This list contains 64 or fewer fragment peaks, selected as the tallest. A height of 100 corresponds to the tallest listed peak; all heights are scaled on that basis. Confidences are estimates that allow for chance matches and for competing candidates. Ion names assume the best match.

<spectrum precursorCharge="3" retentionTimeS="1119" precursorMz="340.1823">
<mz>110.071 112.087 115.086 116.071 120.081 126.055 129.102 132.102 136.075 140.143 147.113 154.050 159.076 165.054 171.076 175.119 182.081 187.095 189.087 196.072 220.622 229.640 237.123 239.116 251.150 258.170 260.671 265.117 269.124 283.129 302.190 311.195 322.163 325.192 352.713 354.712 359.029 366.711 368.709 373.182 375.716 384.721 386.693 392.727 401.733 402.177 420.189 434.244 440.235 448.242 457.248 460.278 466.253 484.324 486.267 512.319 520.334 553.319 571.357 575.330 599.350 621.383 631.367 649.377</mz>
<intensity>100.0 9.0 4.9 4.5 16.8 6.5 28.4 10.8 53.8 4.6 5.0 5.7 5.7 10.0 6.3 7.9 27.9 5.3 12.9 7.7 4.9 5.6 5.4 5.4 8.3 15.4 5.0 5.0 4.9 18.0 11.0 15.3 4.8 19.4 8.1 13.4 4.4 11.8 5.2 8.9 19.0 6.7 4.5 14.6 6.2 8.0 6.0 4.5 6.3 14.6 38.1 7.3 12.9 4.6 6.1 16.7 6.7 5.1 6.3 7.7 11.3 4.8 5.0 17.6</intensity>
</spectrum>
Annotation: 110.071 [imm H], 136.075 [imm Y], 457.248 [y7-H2O^2+], 182.081 [y1], 283.129 [y2], 512.319 [internal ERLI], 392.727 [y6-H2O^2+], 466.253 [y7^2+], 189.087 [a2], 599.350 [b5], 112.087 [imm R-NH3], 373.182 [b3], 251.150 [internal IH], 402.177 [y3-H2O], 520.334 [internal RLIH], 571.357 [a5], 401.733 [y6^2+], 486.267 [b4], 420.189 [y3], 239.116 [internal HT], 187.095 [b3^2+], 368.709 [b6^2+], 265.117 [y2-H2O]
Proposed sequence: SERLIHTY [99%]
Mods: none | Theoretical neutral mass: 1017.5243 Da | Mass error: +0.7 ppm | Intensity explained: 52% | Bonds covered: 7 of 7 | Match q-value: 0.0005 | Source protein: PC-esterase domain-containing protein 1A (PCED1A, Q9H1Q7) | Position in protein: 432-439 | Taxon: Homo sapiens | Observed mass: 1017.525 Da | Residues whose order the peaks leave open: none

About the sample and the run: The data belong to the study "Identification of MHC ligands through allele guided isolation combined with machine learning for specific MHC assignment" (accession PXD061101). The biological material was derived from Homo sapiens. Sample conditions: strain: LP-1; material: cell line MHC class I immunopeptides; extract: 35% acetonitrile C18 elution. These are peptides measured without any protease digest. For these measurements the instrument was Q Exactive and fragmentation was done by HCD.